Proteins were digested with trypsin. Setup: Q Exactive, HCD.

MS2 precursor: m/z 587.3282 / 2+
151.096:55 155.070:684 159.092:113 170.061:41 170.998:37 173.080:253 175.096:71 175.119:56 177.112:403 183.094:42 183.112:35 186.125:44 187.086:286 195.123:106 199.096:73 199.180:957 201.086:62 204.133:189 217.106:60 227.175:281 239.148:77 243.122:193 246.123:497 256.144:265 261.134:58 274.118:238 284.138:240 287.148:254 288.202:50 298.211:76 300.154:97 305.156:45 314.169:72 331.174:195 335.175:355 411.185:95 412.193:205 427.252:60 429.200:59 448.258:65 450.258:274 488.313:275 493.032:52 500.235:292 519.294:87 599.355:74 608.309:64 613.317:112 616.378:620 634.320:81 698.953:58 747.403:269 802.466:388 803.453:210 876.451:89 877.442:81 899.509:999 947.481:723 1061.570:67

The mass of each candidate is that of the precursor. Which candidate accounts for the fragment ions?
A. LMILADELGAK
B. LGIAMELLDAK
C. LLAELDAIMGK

C; LLAELDAIMGK.

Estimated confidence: probable
Peak annotations: 204.133 y2, 335.175 y3, 448.258 y4, 519.294 y5, 634.320 y6, 747.403 y7, 876.451 y8, 947.481 y9, 227.175 b2, 298.211 b3, 427.252 b4, 186.125 y2-18, 199.180 a2, 300.154 int(LDA), 314.169 int(LAE)